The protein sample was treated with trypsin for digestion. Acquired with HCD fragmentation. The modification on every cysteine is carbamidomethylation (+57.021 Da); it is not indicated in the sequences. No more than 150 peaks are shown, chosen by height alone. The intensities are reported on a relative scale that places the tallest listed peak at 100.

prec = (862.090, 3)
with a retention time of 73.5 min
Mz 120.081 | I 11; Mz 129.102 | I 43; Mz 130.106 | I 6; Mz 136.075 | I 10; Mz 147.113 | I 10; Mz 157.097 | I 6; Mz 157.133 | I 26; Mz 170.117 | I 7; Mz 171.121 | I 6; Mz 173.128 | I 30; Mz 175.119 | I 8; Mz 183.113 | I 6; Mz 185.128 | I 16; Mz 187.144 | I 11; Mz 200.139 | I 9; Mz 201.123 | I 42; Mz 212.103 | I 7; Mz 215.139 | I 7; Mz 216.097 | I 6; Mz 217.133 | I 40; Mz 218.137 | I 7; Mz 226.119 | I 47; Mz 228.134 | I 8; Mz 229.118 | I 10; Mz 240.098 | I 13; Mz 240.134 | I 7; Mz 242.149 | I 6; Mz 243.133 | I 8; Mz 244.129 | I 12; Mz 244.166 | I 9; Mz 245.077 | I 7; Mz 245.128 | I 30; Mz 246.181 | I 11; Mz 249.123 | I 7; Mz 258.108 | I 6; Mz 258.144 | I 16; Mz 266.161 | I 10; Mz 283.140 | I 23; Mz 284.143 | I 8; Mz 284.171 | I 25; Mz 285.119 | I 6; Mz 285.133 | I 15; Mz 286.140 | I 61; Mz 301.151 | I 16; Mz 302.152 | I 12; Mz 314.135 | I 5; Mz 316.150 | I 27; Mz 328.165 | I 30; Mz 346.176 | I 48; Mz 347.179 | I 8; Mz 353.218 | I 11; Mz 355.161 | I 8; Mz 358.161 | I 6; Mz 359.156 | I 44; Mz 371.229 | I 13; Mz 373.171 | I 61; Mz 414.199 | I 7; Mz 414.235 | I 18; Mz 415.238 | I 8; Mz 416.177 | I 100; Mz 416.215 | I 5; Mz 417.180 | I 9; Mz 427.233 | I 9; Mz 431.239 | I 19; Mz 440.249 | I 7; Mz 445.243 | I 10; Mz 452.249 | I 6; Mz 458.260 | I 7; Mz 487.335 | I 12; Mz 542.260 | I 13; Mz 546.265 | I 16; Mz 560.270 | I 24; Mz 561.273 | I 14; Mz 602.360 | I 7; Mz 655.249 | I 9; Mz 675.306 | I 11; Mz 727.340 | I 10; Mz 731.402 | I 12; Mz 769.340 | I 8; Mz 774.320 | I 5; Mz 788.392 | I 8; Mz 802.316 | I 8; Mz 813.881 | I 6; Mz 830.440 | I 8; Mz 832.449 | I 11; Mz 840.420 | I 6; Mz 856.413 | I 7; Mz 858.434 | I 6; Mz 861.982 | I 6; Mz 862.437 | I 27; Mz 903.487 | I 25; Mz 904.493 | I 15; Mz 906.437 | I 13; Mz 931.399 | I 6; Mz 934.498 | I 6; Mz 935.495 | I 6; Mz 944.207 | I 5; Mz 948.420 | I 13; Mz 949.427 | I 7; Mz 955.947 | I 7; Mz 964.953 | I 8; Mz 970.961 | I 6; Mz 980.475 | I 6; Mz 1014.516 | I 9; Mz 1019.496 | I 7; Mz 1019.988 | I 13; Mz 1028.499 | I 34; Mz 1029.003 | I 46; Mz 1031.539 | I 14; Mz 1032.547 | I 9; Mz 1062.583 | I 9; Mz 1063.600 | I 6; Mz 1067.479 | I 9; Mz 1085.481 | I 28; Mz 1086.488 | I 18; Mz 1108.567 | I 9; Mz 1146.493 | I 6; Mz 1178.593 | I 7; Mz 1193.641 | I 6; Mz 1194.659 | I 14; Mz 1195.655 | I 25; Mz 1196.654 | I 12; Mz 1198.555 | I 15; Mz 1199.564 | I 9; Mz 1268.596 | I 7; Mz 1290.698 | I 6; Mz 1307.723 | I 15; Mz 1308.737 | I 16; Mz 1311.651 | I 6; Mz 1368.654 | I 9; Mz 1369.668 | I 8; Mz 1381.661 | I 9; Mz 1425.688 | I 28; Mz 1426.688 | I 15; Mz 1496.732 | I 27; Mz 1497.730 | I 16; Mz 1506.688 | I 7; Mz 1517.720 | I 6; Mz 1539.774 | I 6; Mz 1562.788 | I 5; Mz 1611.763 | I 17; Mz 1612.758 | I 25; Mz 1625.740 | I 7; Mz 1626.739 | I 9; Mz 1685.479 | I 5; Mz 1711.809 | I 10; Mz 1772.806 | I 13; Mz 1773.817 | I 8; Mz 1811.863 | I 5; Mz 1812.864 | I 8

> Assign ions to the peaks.
y1 +K 147.113
y2 +H 284.171
y3 +F 431.239
y4 +D 546.265
y5 +E 675.306
y6 +I 788.392
y7 +C 948.420
y8 +H 1085.481
y9 +I 1198.555
y10 +L 1311.651
y11 +G 1368.654
y12 +G 1425.688
y13 +A 1496.732
y14 +D 1611.763
y16 +TV 1811.863
y16++ 906.437
y18++ +PF 1028.499
b2 +(carb)-SL 244.129
b3 +D 359.156
b4 +G 416.177
b19++ 1019.988
y1-H2O 129.102
y2-H2O 266.161
y7-NH3 931.399
y8-H2O 1067.479
y17-H2O++ 970.961
y18-H2O++ 1019.496
b2-H2O 226.119
prec-NH3+++ 856.413
internal GGL 228.134
internal LDG 286.140
internal TVD 316.150
internal PFT-H2O 328.165
internal PFT 346.176
internal IED 358.161
internal PFTV 445.243
internal PFTVD 560.270
imm. F 120.081
y1-H2O iso1 130.106
internal PFT iso1 347.179
b4 iso1 417.180
internal PFTVD iso1 561.273
y7 iso1 949.427
y18++ iso1 1029.003
y8 iso1 1086.488
y9 iso1 1199.564
y11 iso1 1369.668
y12 iso1 1426.688
y13 iso1 1497.730
y14 iso1 1612.758
y16 iso1 1812.864

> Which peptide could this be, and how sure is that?
(carb)-SLDGIPFTVDAGGLIHCIEDFHK
Match probability: 0.99
Not ruled out: none